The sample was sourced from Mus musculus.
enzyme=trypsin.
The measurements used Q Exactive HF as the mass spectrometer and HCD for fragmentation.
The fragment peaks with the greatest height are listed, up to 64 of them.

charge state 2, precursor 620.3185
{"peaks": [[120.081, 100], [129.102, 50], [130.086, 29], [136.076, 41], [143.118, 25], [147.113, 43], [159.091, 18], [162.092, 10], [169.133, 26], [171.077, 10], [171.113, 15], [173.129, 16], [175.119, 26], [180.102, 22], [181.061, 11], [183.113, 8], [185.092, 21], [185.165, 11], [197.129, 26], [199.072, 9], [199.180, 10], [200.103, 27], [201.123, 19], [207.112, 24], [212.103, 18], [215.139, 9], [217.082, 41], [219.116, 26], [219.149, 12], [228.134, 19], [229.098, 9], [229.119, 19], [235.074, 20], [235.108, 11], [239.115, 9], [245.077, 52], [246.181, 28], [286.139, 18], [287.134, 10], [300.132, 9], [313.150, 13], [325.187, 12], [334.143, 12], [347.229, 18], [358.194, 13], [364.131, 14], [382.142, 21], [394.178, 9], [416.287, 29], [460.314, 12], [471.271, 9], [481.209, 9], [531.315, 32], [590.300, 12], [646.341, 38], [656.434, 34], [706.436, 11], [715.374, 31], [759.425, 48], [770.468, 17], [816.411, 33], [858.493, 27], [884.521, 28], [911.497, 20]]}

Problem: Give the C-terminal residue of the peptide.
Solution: The residue is lysine (K).

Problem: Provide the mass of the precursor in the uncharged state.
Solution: Multiplying (m/z − 1.00728) by 2 gives a neutral mass of 1238.622 Da.

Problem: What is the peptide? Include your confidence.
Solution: FSM[+15.9949]VIDN[+0.9840]GIVK (prob. 0.99)

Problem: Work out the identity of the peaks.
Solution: 120.081: imm. F, 129.102: y(1)-H2O, 759.425: y(7), 147.113: y(1), 646.341: y(6), 531.315: y(5), 416.287: y(4), 130.086: y(1)-NH3, 246.181: y(2), 858.493: y(8), 207.112: a(2), 382.142: b(3), 286.139: N[+0.9840]GI internal, 364.131: b(3)-H2O, 334.143: SM[+15.9949]V internal, 235.108: b(2), 481.209: b(4)

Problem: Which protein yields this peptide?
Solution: Peroxiredoxin-5, mitochondrial (Prdx5, P99029), residues 177 to 187.